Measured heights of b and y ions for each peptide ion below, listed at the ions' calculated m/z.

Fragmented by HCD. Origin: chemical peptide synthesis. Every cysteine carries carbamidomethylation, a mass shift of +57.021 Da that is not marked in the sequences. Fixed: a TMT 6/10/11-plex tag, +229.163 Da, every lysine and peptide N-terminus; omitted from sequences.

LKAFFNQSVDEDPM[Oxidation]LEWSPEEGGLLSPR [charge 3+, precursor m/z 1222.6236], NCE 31
175.119 5 y1
272.172 9 y2
359.204 9 y3
459.812 4 b4 2+
472.288 4 y4
642.393 4 y6
654.397 13 b7 2+
697.913 13 b8 2+
699.415 11 y7
700.512 4 b2
747.448 7 b9 2+
804.961 35 b10 2+
828.457 7 y8
869.482 18 b11 2+
907.443 18 y16 2+
926.996 100 b12 2+
975.522 9 b13 2+
1049.040 15 b14 2+
1054.553 51 y10
1065.686 5 b5
1105.582 13 b15 2+
1141.585 47 y11
1170.103 22 b16 2+
1263.143 5 b17 2+
1306.659 5 b18 2+
1327.664 36 y12
1394.820 5 b8
1456.707 16 y13
1493.888 5 b9
1569.791 5 y14
1608.915 7 b10
1737.958 4 b11
1813.879 4 y16
1852.984 13 b12

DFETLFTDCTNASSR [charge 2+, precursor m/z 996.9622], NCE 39
175.119 32 y1
262.151 10 y2
345.197 100 b1
349.183 10 y3
420.220 14 y4
492.266 31 b2
534.263 11 y5
621.308 68 b3
635.311 10 y6
722.356 61 b4
795.341 94 y7
835.440 53 b5
910.368 10 y8
982.508 23 b6
1011.416 15 y9
1083.556 5 b7
1158.484 18 y10
1198.583 15 b8
1271.568 9 y11
1358.614 2 b9
1372.616 11 y12
1501.659 3 y13
1648.727 4 y14

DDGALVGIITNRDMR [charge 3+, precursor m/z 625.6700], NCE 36
175.119 12 y1
306.159 100 y2
345.197 4 b1
421.186 2 y3
460.224 9 b2
517.246 3 b3
538.287 1 y9 2+
588.283 17 b4
701.367 19 b5
708.393 7 y13 2+
727.912 3 b12 2+
765.906 3 y14 2+
785.425 53 b13 2+
792.378 1 y6
800.435 4 b6
850.946 2 b14 2+
857.457 12 b7
970.541 3 b8

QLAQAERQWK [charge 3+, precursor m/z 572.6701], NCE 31
358.229 38 b1
376.276 75 y1
423.761 62 y4 2+
471.313 25 b2
513.798 50 b7 2+
542.350 38 b3
562.355 50 y2
577.828 12 b8 2+
623.349 38 y8 2+
670.409 38 b4
670.867 12 b9 2+
679.891 100 y9 2+
690.414 50 y3
741.446 25 b5
870.488 38 b6

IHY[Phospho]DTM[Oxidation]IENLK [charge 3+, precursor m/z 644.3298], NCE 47
240.660 20 b2 2+
343.254 45 b1
362.175 25 b3 2+
376.276 86 y1
419.689 100 b4 2+
470.212 19 b5 2+
480.313 62 b2
489.360 24 y2
543.730 3 b6 2+
603.403 30 y3
723.343 4 b3
732.445 17 y4
838.370 21 b4
845.529 4 y5
939.417 5 b5

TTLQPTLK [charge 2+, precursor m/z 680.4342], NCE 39
331.218 29 b1
376.276 48 y1
432.266 33 b2
489.360 18 y2
545.350 35 b3
590.407 12 y3
673.408 65 b4
687.460 100 y4
815.519 10 y5
871.509 8 b6
928.603 5 y6
1029.651 9 y7

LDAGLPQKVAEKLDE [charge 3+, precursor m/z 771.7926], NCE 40
263.087 1 y2
343.254 37 b1
458.281 100 b2
529.318 22 b3
586.340 74 b4
641.400 29 b8 2+
690.934 14 b9 2+
695.421 6 y8 2+
699.424 66 b5
726.453 9 b10 2+
733.429 18 y4
759.451 1 y9 2+
790.974 12 b11 2+
796.477 2 b6
807.977 35 y10 2+
862.472 8 y5
864.519 4 y11 2+
893.030 5 y12 2+
924.535 7 b7
928.548 12 y13 2+
933.509 20 y6
969.603 2 b12 2+
986.062 7 y14 2+
1032.578 12 y7
1083.659 2 b14 2+
1389.835 2 y8
1614.947 2 y10

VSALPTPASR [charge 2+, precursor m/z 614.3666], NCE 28
175.119 37 y1
262.151 2 y2
329.239 72 b1
416.271 20 b2
430.241 12 y4
487.308 32 b3
531.289 2 y5
600.392 100 b4
628.341 71 y6
741.425 18 y7
798.492 41 b6
812.462 13 y8
899.495 63 y9
966.582 3 b8
1053.614 10 b9

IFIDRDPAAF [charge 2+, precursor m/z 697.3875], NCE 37
166.086 12 y1
237.123 7 y2
343.254 29 b1
405.213 8 y4
437.771 14 b5 2+
490.323 24 b2
495.285 100 b6 2+
520.240 1 y5
543.811 5 b7 2+
579.329 19 b8 2+
603.407 21 b3
614.848 15 b9 2+
676.341 34 y6
718.434 34 b4
791.368 6 y7
874.535 2 b5
904.452 14 y8
989.562 3 b6
1051.521 33 y9
1157.652 2 b8
1228.689 1 b9

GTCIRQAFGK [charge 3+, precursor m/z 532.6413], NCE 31
287.192 8 b1
290.686 16 y3 2+
376.276 37 y1
388.239 10 b2
409.231 100 b5 2+
433.297 89 y2
468.285 8 y6 2+
473.261 28 b6 2+
508.779 13 b7 2+
524.827 16 y7 2+
548.270 58 b3
580.366 95 y3
582.313 15 b8 2+
604.842 9 y8 2+
651.403 67 y4
655.366 11 y9 2+
661.354 42 b4
779.461 55 y5
817.455 7 b5